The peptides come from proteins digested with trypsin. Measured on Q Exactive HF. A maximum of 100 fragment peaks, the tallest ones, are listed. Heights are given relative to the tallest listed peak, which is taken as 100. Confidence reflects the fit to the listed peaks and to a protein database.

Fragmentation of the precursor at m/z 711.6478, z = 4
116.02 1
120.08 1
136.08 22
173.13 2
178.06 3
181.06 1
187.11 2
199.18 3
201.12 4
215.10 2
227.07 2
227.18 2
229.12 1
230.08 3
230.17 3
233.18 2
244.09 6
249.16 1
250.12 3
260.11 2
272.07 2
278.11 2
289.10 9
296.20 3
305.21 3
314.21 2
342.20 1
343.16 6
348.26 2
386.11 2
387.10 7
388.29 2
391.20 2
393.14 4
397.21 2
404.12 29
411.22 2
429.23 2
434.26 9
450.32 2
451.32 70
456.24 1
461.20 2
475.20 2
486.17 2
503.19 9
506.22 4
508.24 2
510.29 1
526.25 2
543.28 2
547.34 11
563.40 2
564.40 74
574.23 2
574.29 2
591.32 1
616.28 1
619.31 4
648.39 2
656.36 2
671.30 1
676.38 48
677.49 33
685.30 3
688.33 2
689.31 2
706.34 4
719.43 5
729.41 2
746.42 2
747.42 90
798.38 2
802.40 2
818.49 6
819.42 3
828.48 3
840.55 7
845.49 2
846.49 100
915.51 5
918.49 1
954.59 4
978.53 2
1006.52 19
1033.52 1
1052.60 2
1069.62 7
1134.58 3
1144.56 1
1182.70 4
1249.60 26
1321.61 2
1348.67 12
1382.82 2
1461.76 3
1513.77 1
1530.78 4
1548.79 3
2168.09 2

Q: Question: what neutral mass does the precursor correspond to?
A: In daltons, 2842.562, from (m/z − 1.00728) × 4.

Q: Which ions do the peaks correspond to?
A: 846.49: b5 | 747.42: b4 | 564.40: y2 | 451.32: y1 | 676.38: b3 | 677.49: y3 | 404.12: int C[Carbamidomethyl]QD | 1249.60: b8 | 136.08: imm. Y | 1006.52: b6 | 1348.67: b9 | 547.34: b2 | 434.26: b1 | 289.10: int C[Carbamidomethyl]Q | 503.19: int VC[Carbamidomethyl]QD | 840.55: y4 | 1069.62: y6 | 343.16: int QDV | 818.49: a5 | 244.09: int QD | 719.43: a4 | 393.14: int DNY | 954.59: y5 | 201.12: int LS | 1182.70: y7 | 506.22: int LDNY | 1530.78: b11-18 | 230.08: int DN | 1134.58: b7 | 828.48: b5-18 | 305.21: intact tag | 1461.76: b10 | 199.18: int LL-28 | 1548.79: b11 | 296.20: int LSL-18 | 250.12: int NY-28 | 314.21: int LSL | 173.13: int LS-28 | 260.11: int VC[Carbamidomethyl] | 978.53: a6 | 429.23: int SLLD | 278.11: int NY | 1382.82: y9 | 729.41: b4-18 | 391.20: int NYL | 187.11: int DV-28 | 227.18: int LL | 215.10: int DV | 1052.60: y6-17 | 456.24: int QDVL | 229.12: int LD | 342.20: int LLD

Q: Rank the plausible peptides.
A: [TMTpro]-ELEAVC[Carbamidomethyl]QDVLSLLDNYLIK[TMTpro]
ID confidence: 0.99
Could also be: nothing close